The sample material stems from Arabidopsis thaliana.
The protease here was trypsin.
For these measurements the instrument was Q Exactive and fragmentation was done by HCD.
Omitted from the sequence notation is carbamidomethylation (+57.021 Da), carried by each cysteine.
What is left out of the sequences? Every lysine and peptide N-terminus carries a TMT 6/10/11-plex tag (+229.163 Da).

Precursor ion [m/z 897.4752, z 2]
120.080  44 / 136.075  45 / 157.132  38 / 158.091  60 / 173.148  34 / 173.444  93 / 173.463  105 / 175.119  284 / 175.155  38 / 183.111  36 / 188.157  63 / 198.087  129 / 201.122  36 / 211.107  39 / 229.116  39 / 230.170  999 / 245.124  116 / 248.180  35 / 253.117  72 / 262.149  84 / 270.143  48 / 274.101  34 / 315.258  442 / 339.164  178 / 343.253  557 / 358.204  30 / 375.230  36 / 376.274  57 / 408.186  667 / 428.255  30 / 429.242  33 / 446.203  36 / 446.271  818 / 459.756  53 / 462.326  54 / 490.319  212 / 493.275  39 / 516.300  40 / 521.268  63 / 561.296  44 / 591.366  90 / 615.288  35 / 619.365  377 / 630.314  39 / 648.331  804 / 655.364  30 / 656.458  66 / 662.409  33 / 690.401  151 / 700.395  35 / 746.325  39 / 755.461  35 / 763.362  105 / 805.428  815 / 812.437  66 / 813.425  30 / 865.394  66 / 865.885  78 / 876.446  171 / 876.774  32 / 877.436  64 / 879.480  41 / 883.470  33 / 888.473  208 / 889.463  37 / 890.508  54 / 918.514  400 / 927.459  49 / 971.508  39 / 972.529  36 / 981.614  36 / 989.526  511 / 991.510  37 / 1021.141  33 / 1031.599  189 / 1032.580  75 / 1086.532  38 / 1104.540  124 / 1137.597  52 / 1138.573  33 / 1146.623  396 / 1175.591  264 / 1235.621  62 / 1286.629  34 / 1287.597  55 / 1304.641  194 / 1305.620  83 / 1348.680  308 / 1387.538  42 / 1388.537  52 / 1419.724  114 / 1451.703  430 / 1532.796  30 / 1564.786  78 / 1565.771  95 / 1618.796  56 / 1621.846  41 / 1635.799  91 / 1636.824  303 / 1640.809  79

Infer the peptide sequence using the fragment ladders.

Precursor m/z 897.4752 at 2+ works out to 1792.936 Da neutral mass.

y series | from C-terminus | start H2O + H+ (19.018):
y1 175.119: +156.101 = R
y2 262.149: +87.030 = S
y3 375.230: +113.081 = L/I
y4 446.271: +71.041 = A
y5 561.296: +115.025 = D
y6 648.331: +87.035 = S
y7 763.362: +115.031 = D
y8 876.446: +113.084 = L/I
y9 989.526: +113.080 = L/I
y10 1104.540: +115.014 = D
y11 1175.591: +71.051 = A
y12 1304.641: +129.050 = E
y13 1451.703: +147.062 = F
Step from the last y ion to MH+: 342.24 = L/I with the terminal +229.16

b series from the N-terminal end, starting value H+ (1.007):
b1 343.253: +342.246 = L/I with the terminal +229.16
b2 490.319: +147.066 = F
b3 619.365: +129.046 = E
b4 690.401: +71.036 = A
b5 805.428: +115.027 = D
b6 918.514: +113.086 = L/I
b7 1031.599: +113.085 = L/I
b8 1146.623: +115.024 = D
b10 1348.680: +202.057 = perhaps D + S (order unknown)
b11 1419.724: +71.044 = A
b12 1532.796: +113.072 = L/I
From the final b ion to the full peptide (MH+, water subtracted): 243.14 = perhaps R + S (order unknown)

Calculated mass 1792.941 Da; matched peptide IFEADLLDSDAISR. These steps cannot tell L from I.

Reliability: 99%
Assignments:
- tag ion, 230.170
- y4, 446.271
- b5, 805.428
- y6, 648.331
- b1, 343.253
- y9, 989.526
- a1, 315.258
- y13, 1451.703
- b6, 918.514
- b8, 1146.623
- b3, 619.365
- b10, 1348.680
- y1, 175.119
- y11, 1175.591
- b2, 490.319
- parent-H2O²⁺, 888.473
- y12, 1304.641
- b7, 1031.599
- y8, 876.446
- b4, 690.401
- y10, 1104.540
- y2-NH3, 245.124
- b11, 1419.724
- y7, 763.362
- a3, 591.366
- y2, 262.149
- y1-NH3, 158.091
- y12-NH3, 1287.597
- a2, 462.326
- Imm-F, 120.080
- y5, 561.296
- y9-H2O, 971.508
- y7-NH3, 746.325
- internal DL, 229.116
- y6-H2O, 630.314
- y10-H2O, 1086.532
- internal IS-H2O, 183.111
- y3, 375.230
- internal IS, 201.122
- internal SDA, 274.101
- y12-H2O, 1286.629
- y4-NH3, 429.242
- a4, 662.409
- y4-H2O, 428.255
- y3-NH3, 358.204
- b12, 1532.796